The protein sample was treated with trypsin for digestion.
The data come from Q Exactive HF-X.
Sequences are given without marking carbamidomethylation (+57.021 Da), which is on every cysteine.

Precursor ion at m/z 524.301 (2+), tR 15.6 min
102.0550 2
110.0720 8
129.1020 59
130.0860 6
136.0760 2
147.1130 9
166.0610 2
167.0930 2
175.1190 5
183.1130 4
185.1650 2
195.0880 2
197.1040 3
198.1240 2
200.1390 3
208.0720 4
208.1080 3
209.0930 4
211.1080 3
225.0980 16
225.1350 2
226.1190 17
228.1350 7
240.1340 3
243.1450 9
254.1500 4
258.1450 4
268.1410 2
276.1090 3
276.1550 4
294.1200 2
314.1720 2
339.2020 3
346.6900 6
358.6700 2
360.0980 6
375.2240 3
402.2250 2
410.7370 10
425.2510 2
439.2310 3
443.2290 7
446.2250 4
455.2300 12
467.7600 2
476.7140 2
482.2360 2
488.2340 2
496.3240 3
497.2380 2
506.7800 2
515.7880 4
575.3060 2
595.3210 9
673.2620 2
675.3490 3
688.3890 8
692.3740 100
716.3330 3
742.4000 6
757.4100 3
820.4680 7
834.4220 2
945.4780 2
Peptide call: LNKPGVYTR
Confidence: almost certain
Modified residues: none | Elemental formula: C47H78N14O13 | Explained intensity: 43% | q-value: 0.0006 | Observed mass: 1046.587 Da | Order taken from the database: G5-V6, Y7-T8
Peak labels:
136.08  immonium Y
175.12  y1+
200.14  a2+
211.11  b2-NH3+
228.14  b2+
243.15  internal NK
254.15  internal PGV
339.20  b3-NH3+
346.69  y6++
402.23  y7-NH3++
410.74  y7++
439.23  y3+
467.76  y8++
515.79  prec-NH3++
595.32  y5+
675.35  y6-NH3+
692.37  y6+
820.47  y7+